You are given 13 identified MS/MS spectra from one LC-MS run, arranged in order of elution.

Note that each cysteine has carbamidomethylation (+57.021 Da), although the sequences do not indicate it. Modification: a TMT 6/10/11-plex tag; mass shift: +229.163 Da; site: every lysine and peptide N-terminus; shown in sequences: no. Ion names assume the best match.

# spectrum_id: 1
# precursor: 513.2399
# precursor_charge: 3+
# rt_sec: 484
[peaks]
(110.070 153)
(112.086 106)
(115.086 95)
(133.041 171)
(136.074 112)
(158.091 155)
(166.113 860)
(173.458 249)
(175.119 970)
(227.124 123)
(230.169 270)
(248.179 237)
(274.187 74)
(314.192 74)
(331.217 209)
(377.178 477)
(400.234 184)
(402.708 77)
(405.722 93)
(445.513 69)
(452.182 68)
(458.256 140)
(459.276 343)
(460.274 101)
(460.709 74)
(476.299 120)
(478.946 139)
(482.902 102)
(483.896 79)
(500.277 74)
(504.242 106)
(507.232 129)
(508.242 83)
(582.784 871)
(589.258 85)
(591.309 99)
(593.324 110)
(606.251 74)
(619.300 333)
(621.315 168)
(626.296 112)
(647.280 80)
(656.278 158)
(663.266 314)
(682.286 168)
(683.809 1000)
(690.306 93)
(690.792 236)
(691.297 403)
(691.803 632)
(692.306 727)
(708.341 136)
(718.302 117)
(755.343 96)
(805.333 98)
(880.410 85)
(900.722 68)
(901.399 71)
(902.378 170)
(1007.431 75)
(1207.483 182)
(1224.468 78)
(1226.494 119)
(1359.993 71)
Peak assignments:
  175.119 y1
  166.113 y2^2
  331.217 b1
  459.276 b2
  619.300 b3
  1207.483 b8
  158.091 y1-17
  314.192 y2-17
  805.333 y6-17
  901.399 y7-18
  902.378 y7-17
  591.309 a3
  507.232 prec-18^3
  112.086 imm R-17
  133.041 imm C(cam)
  230.169 tag ion
Putative IDs:
  TQCPSECDRR [98%]
Formula: C56[13C]4H101N20[15N]O22S2
Error: +0.2 ppm
Stretches of unproven order: P4-D8

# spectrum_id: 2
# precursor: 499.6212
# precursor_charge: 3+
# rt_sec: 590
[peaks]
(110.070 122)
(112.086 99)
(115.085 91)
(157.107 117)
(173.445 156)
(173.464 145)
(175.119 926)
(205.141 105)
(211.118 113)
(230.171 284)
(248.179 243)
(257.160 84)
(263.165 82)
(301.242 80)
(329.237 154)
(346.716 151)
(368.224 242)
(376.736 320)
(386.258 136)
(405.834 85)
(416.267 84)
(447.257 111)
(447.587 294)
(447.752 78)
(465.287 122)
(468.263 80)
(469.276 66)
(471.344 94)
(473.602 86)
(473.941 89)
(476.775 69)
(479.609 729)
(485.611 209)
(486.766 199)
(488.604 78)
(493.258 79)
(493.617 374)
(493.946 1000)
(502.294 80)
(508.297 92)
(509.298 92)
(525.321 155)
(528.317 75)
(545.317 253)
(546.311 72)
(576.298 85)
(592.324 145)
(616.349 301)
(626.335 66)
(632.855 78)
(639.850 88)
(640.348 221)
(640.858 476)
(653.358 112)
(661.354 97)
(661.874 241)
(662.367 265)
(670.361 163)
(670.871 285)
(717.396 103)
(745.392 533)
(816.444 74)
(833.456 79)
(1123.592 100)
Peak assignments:
  175.119 y1
  525.321 y4
  263.165 y4^2
  376.736 y6^2
  476.775 y8^2
  329.237 b1
  416.267 b2
  545.317 b3
  616.349 b4
  745.392 b5
  816.444 b6
  486.766 b7^2
  661.874 b10^2
  157.107 y1-18
  508.297 y4-17
  368.224 y6-17^2
  468.263 y8-17^2
  576.298 y10-17^2
  653.358 b10-17^2
  301.242 a1
  717.396 a5
  493.617 prec-18^3
  493.946 prec-17^3
  112.086 imm R-17
  230.171 tag ion
Putative IDs:
  VSEAEARPPRR [99%]
Formula: C60[13C]4H110N21[15N]O19
Error: -0.3 ppm
Stretches of unproven order: P8-R10

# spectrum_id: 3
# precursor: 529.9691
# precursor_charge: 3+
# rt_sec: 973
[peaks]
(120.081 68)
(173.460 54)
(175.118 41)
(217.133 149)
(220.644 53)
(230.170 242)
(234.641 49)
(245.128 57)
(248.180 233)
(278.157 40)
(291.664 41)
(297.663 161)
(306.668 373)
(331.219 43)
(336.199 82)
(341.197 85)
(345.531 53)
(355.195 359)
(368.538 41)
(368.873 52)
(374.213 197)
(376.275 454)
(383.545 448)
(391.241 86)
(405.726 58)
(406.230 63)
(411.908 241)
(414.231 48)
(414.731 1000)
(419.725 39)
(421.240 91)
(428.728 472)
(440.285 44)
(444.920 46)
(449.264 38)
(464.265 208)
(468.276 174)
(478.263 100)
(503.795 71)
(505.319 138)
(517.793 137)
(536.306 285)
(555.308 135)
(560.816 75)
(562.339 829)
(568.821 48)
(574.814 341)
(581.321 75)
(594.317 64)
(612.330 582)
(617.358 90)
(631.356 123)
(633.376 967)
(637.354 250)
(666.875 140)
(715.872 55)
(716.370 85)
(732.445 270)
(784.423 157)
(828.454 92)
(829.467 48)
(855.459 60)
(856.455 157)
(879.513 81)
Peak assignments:
  376.275 y1
  505.319 y2
  562.339 y3
  633.376 y4
  732.445 y5
  879.513 y6
  560.816 y9^2
  374.213 y9^3
  331.219 b1
  468.276 b2
  234.641 b2^2
  555.308 b3
  278.157 b3^2
  612.330 b4
  306.668 b4^2
  355.195 b5^2
  856.455 b6
  428.728 b6^2
  478.263 b7^2
  594.317 b4-18
  297.663 b4-18^2
  419.725 b6-18^2
  440.285 a2
  828.454 a6
  217.133 internal-PF-28
  245.128 internal-PF
  120.081 imm F
  230.170 tag ion
Putative IDs:
  THSGPFVAGEK [99%]
Formula: C66[13C]8H116N16[15N]2O20
Error: +2.0 ppm
Stretches of unproven order: none

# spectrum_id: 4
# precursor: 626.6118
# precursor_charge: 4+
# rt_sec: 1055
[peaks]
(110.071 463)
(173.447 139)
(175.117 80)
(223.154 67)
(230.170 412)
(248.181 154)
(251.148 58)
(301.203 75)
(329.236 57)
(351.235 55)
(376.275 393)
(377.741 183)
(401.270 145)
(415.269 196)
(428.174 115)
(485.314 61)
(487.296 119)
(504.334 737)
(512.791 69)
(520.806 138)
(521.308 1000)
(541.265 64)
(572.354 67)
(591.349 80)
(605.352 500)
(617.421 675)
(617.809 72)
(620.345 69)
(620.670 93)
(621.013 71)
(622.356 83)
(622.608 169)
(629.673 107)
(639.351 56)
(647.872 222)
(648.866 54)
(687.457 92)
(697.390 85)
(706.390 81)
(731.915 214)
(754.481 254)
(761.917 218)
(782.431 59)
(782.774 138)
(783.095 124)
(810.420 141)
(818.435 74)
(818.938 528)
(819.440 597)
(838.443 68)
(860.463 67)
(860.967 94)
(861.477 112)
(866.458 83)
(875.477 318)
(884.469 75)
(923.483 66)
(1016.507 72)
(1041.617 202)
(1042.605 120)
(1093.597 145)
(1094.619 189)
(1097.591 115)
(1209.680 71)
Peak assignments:
  376.275 y1
  504.334 y2
  617.421 y3
  754.481 y4
  377.741 y4^2
  647.872 y9^2
  731.915 y11^2
  351.235 b2^2
  415.269 b3^2
  1041.617 b5
  521.308 b5^2
  1209.680 b7
  605.352 b7^2
  697.390 b9^2
  761.917 b10^2
  818.938 b11^2
  875.477 b12^2
  629.673 b13^3
  639.351 y9-17^2
  512.791 b5-17^2
  810.420 b11-17^2
  622.356 prec-17^4
  223.154 internal-LH-28
  251.148 internal-LH
  428.174 internal-PSEN
  541.265 internal-PSENL
  110.071 imm H
  230.170 tag ion
  622.608 prec-17^4+i
  819.440 b11^2+i
Putative IDs:
  KNQPDPAPSENLHIQK [99%]
Formula: C102[13C]12H186N27[15N]3O32
Error: +0.7 ppm
Stretches of unproven order: K1-N2, P4-D5, P6-A7, P8-S9

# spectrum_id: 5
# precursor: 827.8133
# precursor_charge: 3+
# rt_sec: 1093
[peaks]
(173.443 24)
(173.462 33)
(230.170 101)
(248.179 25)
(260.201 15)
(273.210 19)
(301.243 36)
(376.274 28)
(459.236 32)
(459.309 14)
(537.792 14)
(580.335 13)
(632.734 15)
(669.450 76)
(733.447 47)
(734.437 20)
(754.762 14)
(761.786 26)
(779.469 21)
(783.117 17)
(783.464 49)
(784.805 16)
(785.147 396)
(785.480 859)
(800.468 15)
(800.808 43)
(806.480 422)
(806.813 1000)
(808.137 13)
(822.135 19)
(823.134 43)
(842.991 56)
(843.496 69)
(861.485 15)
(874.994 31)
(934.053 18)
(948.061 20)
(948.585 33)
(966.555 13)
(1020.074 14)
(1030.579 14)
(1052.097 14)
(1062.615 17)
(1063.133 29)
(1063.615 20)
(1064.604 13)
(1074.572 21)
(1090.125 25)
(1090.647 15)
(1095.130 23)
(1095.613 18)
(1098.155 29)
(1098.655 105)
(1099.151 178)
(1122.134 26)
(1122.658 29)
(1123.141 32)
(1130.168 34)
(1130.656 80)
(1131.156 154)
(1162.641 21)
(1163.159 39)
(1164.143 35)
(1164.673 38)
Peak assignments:
  376.274 y1
  733.447 y4
  459.236 b2
  1074.572 b5
  537.792 b5^2
  874.994 b9^2
  459.309 y2-64
  669.450 y4-64
  806.480 prec-64^3
  822.135 prec-17^3
  230.170 tag ion
  806.813 prec-64^3+i
Putative IDs:
  NDEKELM[Oxidation]GKPLM[Oxidation]K [90%]
Formula: C97[13C]16H193N21[15N]4O31S2
Error: +1.1 ppm
Stretches of unproven order: N1-D2, E3-E5, L6-K9, P10-M12

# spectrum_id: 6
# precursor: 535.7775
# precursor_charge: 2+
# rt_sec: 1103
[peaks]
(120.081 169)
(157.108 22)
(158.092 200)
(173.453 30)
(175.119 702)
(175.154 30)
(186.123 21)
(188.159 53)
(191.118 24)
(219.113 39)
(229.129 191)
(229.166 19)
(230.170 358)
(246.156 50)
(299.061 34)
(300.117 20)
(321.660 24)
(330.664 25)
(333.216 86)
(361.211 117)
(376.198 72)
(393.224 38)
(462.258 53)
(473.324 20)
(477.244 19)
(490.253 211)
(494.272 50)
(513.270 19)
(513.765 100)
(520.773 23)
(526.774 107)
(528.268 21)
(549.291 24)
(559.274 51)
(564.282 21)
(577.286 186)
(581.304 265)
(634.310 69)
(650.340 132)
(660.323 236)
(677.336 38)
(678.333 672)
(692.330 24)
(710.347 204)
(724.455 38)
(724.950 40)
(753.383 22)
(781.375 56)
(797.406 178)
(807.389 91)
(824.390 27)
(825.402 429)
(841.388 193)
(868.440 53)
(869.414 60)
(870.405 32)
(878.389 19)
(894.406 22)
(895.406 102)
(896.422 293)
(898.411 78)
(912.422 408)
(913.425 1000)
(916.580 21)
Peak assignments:
  175.119 y1
  246.156 y2
  393.224 y3
  494.272 y4
  581.304 y5
  710.347 y6
  361.211 b1
  490.253 b2
  577.286 b3
  678.333 b4
  825.402 b5
  157.108 y1-18
  158.092 y1-17
  229.129 y2-17
  376.198 y3-17
  477.244 y4-17
  564.282 y5-17
  692.330 y6-18
  559.274 b3-18
  660.323 b4-18
  807.389 b5-18
  333.216 a1
  462.258 a2
  549.291 a3
  650.340 a4
  797.406 a5
  526.774 prec-18^2
  191.118 internal-FA-28
  219.113 internal-FA
  120.081 imm F
  230.170 tag ion
Putative IDs:
  MESTFAR [99%]
Formula: C43[13C]4H76N11[15N]O14S
Error: -2.3 ppm
Stretches of unproven order: none

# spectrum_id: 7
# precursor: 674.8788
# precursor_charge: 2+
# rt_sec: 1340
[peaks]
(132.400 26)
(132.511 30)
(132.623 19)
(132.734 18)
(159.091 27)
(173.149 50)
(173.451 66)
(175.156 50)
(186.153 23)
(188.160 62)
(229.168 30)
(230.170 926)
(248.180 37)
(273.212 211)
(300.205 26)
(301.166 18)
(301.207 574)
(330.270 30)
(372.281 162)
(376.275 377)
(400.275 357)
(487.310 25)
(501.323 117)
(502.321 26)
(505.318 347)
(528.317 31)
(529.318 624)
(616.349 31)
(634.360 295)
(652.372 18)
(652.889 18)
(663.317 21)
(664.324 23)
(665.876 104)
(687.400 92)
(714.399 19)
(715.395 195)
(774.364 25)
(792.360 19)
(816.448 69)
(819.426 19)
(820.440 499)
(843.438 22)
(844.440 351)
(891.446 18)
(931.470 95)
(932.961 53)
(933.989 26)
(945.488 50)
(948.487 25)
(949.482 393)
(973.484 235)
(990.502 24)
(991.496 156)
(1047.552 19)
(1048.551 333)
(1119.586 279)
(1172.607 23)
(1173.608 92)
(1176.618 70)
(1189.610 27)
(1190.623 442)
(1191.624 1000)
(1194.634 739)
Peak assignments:
  376.275 y1
  505.318 y2
  634.360 y3
  820.440 y4
  949.482 y5
  1048.551 y6
  301.207 b1
  400.275 b2
  529.318 b3
  715.395 b4
  844.440 b5
  973.484 b6
  487.310 y2-18
  616.349 y3-18
  931.470 y5-18
  273.212 a1
  372.281 a2
  501.323 a3
  687.400 a4
  816.448 a5
  945.488 a6
  665.876 prec-18^2
  159.091 imm W
  230.170 tag ion
Putative IDs:
  AVEWEEK [99%]
Formula: C56[13C]8H99N11[15N]2O18
Error: -0.7 ppm
Stretches of unproven order: none

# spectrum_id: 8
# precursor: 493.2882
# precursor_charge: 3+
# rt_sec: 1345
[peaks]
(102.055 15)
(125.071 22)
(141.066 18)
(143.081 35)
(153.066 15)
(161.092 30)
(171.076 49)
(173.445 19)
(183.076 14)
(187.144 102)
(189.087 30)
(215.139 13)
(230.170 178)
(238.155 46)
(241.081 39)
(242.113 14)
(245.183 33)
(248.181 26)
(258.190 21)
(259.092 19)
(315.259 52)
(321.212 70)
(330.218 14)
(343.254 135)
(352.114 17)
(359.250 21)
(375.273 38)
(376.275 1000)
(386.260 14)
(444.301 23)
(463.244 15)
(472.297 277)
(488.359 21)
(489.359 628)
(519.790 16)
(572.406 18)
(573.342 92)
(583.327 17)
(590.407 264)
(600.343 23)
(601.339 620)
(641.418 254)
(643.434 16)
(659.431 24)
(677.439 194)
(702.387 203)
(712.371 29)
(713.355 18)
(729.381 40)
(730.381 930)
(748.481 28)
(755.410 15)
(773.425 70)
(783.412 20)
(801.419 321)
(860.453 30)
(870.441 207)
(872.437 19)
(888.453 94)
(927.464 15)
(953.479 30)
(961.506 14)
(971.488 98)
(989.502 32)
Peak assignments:
  376.275 y1
  489.359 y2
  245.183 y2^2
  590.407 y3
  677.439 y4
  748.481 y5
  343.254 b1
  472.297 b2
  601.339 b3
  730.381 b4
  801.419 b5
  888.453 b6
  989.502 b7
  359.250 y1-17
  659.431 y4-18
  330.218 y4-18^2
  583.327 b3-18
  712.371 b4-18
  783.412 b5-18
  870.441 b6-18
  971.488 b7-18
  315.259 a1
  444.301 a2
  573.342 a3
  702.387 a4
  773.425 a5
  860.453 a6
  961.506 a7
  161.092 internal-ST-28
  171.076 internal-ST-18
  187.144 internal-TL-28
  189.087 internal-ST
  215.139 internal-TL
  241.081 internal-EE-18
  259.092 internal-EE
  102.055 imm E
  230.170 tag ion
Putative IDs:
  IEEEASTLK [99%]
Formula: C59[13C]8H114N12[15N]2O22
Error: -0.9 ppm
Stretches of unproven order: none

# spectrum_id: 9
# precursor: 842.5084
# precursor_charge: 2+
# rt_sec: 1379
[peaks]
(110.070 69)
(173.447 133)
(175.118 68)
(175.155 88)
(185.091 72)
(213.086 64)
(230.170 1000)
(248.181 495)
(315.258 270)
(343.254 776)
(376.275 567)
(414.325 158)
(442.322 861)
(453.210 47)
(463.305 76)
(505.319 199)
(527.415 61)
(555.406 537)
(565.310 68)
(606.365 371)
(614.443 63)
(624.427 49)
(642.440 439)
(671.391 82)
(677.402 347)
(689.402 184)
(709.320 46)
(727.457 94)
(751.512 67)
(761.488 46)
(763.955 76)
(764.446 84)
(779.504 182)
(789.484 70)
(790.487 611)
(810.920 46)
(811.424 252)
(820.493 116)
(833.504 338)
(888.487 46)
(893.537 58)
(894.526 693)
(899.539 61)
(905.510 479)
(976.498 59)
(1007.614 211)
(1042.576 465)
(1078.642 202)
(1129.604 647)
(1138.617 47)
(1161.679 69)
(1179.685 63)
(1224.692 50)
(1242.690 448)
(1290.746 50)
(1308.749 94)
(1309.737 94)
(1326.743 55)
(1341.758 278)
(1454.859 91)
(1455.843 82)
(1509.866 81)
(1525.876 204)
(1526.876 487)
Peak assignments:
  376.275 y1
  505.319 y2
  606.365 y3
  677.402 y4
  790.487 y5
  905.510 y6
  1042.576 y7
  1129.604 y8
  565.310 y8^2
  1242.690 y9
  1341.758 y10
  671.391 y10^2
  343.254 b1
  442.322 b2
  555.406 b3
  642.440 b4
  779.504 b5
  894.526 b6
  1007.614 b7
  1078.642 b8
  1179.685 b9
  1308.749 b10
  888.487 y6-17
  1224.692 y9-18
  624.427 b4-18
  761.488 b5-18
  1161.679 b9-18
  315.258 a1
  414.325 a2
  527.415 a3
  614.443 a4
  833.504 prec-18^2
  453.210 internal-LSHD
  110.070 imm H
  230.170 tag ion
Putative IDs:
  LVLSHDLATEK [99%]
Formula: C70[13C]8H132N16[15N]2O22
Error: +3.0 ppm
Stretches of unproven order: none

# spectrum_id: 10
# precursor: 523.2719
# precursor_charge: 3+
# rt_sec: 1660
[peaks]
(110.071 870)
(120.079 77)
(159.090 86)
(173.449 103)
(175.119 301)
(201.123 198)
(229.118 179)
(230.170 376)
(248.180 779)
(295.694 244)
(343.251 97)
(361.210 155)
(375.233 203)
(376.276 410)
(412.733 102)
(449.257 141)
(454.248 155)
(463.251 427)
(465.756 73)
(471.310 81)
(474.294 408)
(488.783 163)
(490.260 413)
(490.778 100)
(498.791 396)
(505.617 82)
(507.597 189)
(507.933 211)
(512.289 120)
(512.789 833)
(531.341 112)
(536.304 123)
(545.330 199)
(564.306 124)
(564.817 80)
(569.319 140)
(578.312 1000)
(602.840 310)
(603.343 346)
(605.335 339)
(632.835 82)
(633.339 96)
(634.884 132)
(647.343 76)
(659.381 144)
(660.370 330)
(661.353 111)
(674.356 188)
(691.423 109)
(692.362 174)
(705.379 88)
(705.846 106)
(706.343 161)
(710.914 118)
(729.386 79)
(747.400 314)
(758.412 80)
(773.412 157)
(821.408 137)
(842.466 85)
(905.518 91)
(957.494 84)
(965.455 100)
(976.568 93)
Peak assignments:
  175.119 y1
  375.233 y3
  490.260 y4
  603.343 y5
  660.370 y6
  747.400 y7
  361.210 b1
  474.294 b2
  605.335 b3
  692.362 b4
  821.408 b5
  965.455 b7
  729.386 y7-18
  674.356 b4-18
  230.170 tag ion
Putative IDs:
  MLMSESGIDLSR [99%]
Formula: C62[13C]4H115N16[15N]O22S2
Error: -0.6 ppm
Stretches of unproven order: L10-S11

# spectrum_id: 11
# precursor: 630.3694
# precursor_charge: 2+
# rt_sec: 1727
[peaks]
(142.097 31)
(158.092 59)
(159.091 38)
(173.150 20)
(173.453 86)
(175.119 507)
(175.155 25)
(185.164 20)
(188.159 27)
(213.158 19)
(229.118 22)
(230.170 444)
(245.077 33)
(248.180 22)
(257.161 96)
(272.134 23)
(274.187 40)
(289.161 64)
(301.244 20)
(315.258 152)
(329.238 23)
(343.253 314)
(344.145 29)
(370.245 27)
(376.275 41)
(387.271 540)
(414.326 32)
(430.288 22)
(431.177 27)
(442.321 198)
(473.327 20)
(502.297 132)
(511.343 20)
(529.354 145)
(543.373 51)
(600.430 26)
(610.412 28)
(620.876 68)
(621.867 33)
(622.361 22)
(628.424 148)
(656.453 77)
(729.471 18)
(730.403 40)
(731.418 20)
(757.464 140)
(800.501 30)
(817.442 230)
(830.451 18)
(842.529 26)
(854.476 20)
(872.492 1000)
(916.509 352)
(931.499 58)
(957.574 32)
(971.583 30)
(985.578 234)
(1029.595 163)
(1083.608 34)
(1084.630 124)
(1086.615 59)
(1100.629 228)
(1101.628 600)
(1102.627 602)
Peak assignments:
  175.119 y1
  289.161 y2
  830.451 y6
  931.499 y7
  329.238 b1
  430.288 b2
  543.373 b3
  656.453 b4
  842.529 b5
  971.583 b6
  158.092 y1-17
  272.134 y2-17
  301.244 a1
  159.091 imm W
  230.170 tag ion
Putative IDs:
  VTLIWENR [90%]
Formula: C55[13C]4H95N14[15N]O15
Error: +0.5 ppm
Stretches of unproven order: none
Probable co-eluting peptide: LVSVEDIVR [z=2] - y2 274.187, y3 387.271, b2 442.321, y4 502.297, b3 529.354, b4 628.424, y6 730.403, b5 757.464, y7 817.442, b6 872.492, y8 916.509, b7 985.578

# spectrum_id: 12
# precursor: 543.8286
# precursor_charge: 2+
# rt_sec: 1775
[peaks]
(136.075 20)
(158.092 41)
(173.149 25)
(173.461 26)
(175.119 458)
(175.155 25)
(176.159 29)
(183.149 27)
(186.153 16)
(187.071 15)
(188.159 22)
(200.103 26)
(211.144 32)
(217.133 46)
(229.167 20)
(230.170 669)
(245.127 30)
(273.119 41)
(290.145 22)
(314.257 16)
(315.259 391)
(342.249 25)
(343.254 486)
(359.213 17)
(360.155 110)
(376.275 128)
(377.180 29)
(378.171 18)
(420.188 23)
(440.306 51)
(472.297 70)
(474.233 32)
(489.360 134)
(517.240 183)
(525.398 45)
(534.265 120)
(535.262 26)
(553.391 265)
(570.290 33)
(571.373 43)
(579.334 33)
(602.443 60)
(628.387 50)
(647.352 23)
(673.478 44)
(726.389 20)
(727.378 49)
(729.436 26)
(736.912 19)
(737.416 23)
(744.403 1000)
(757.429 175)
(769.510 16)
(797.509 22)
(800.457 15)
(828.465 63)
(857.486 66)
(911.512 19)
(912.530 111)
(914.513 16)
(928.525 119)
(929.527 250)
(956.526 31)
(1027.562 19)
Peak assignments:
  175.119 y1
  290.145 y2
  534.265 y4
  647.352 y5
  744.403 y6
  343.254 b1
  440.306 b2
  553.391 b3
  797.509 b5
  912.530 b6
  158.092 y1-17
  273.119 y2-17
  420.188 y3-17
  517.240 y4-17
  726.389 y6-18
  727.378 y6-17
  315.259 a1
  525.398 a3
  183.149 internal-PL-28
  211.144 internal-PL
  217.133 internal-PF-28
  245.127 internal-PF
  360.155 internal-PFD
  570.290 internal-PLPFD
  230.170 tag ion
Putative IDs:
  IPLPFDR [95%]
Formula: C49[13C]4H84N11[15N]O12
Error: -0.9 ppm
Stretches of unproven order: P4-F5

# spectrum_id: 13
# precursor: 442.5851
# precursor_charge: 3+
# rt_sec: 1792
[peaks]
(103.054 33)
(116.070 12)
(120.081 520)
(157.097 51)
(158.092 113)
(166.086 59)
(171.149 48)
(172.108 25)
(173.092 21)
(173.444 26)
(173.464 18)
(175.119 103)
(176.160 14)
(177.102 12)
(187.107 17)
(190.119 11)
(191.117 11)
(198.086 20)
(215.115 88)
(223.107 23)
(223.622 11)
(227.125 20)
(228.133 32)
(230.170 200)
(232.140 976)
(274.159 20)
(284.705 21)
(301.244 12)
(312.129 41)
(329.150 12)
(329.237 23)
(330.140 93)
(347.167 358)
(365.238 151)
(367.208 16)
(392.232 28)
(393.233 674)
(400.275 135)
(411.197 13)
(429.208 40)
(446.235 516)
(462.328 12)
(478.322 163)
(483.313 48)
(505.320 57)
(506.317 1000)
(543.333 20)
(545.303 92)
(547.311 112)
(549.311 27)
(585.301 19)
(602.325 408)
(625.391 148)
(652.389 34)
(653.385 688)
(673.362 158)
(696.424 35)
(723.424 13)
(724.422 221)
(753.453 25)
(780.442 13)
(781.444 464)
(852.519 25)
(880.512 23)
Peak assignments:
  175.119 y1
  232.140 y2
  347.167 y3
  446.235 y4
  223.622 y4^2
  545.303 y5
  602.325 y6
  673.362 y7
  393.233 b1
  506.317 b2
  653.385 b3
  724.422 b4
  781.444 b5
  880.512 b6
  158.092 y1-17
  215.115 y2-17
  330.140 y3-17
  429.208 y4-17
  585.301 y6-17
  365.238 a1
  478.322 a2
  625.391 a3
  696.424 a4
  753.453 a5
  852.519 a6
  157.097 internal-GV
  228.133 internal-AGV
  120.081 imm F
  230.170 tag ion
Putative IDs:
  YLFAGVVDGR [99%]
Formula: C59[13C]4H97N14[15N]O16
Error: -0.6 ppm
Stretches of unproven order: none

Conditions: The sample was obtained from Arabidopsis thaliana. Quantitative proteomics of Arabidopsis thaliana seedlings comparing the gr1 mutant with wild type. Samples were TMT 6-plex labelled, pooled and fractionated by high pH reverse-phase HPLC, so each run is one fraction of the mixed sample. Sample conditions: material: seedling. Proteins were digested with trypsin. The fragmentation method was HCD, and the measurements were made on Q Exactive.